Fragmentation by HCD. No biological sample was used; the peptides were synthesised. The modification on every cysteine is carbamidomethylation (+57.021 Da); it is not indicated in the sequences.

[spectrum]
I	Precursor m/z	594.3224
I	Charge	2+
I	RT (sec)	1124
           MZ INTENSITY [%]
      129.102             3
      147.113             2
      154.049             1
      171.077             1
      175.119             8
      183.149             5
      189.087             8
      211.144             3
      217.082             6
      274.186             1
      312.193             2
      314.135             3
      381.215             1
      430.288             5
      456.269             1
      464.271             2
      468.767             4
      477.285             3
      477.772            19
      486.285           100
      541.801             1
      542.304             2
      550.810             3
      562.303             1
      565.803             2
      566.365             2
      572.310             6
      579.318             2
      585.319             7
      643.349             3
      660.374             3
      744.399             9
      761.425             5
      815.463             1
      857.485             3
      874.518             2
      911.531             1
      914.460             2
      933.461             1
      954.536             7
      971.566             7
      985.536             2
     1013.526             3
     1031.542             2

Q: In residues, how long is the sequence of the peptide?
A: Length: 10 residues.

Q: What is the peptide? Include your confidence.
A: {"SEPLTTERVR": 0.99}

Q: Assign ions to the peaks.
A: 175.119 -> y1 | 183.149 -> internal PL-CO | 189.087 -> a2 | 211.144 -> internal PL | 217.082 -> b2 | 274.186 -> y2 | 312.193 -> internal PLT | 314.135 -> b3 | 381.215 -> y6++ | 430.288 -> y3 | 477.285 -> y8-H2O++ | 477.772 -> y8-NH3++ | 486.285 -> y8++ | 541.801 -> y9-H2O++ | 542.304 -> y4-NH3 | 550.810 -> y9++ | 585.319 -> precursor-H2O++ | 643.349 -> y5-NH3 | 660.374 -> y5 | 744.399 -> y6-NH3 | 761.425 -> y6 | 857.485 -> y7-NH3 | 874.518 -> y7 | 914.460 -> b8 | 954.536 -> y8-NH3 | 971.566 -> y8 | 985.536 -> a9 | 1013.526 -> b9

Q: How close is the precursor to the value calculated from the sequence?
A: Expected m/z 594.3226; deviation -0.3 ppm.

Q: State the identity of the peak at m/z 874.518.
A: The signal at m/z 874.518 is annotated y7: the last 7 residues (LTTERVR), charge 1+.

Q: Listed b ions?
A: b2, b3, b8 and b9.